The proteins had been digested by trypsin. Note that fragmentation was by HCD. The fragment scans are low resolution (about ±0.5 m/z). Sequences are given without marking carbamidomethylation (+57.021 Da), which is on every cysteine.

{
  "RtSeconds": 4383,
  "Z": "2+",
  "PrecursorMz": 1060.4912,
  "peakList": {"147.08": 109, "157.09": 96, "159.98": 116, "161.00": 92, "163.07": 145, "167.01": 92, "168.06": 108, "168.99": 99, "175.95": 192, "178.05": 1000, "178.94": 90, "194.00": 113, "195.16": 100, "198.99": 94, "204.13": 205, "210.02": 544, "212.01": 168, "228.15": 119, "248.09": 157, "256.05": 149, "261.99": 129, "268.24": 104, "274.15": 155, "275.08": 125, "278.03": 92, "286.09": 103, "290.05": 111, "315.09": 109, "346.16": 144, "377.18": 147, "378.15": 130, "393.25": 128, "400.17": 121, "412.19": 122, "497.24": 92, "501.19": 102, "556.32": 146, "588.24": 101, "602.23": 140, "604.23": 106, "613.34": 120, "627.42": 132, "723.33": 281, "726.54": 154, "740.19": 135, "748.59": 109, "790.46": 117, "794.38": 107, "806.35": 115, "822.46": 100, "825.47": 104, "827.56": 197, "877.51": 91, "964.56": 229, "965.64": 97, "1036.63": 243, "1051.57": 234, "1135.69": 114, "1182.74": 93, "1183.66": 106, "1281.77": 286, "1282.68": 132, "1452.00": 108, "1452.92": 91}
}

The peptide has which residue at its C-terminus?
K = lysine.

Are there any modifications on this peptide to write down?
Negative.

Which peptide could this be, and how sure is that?
CSFCNAVVMSHGTLYFVK - 99%

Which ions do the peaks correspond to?
147.08  y1
228.15  y2-H2O
248.09  b2
377.18  b3-H2O
393.25  y3
556.32  y4
723.33  b6-NH3
726.54  y13++ or b13++
740.19  b6
827.56  y7
964.56  y8
965.64  y8 isotope
1182.74  y10
1281.77  y11
1282.68  y11 isotope

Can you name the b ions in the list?
b2 and b6.

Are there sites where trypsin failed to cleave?
None.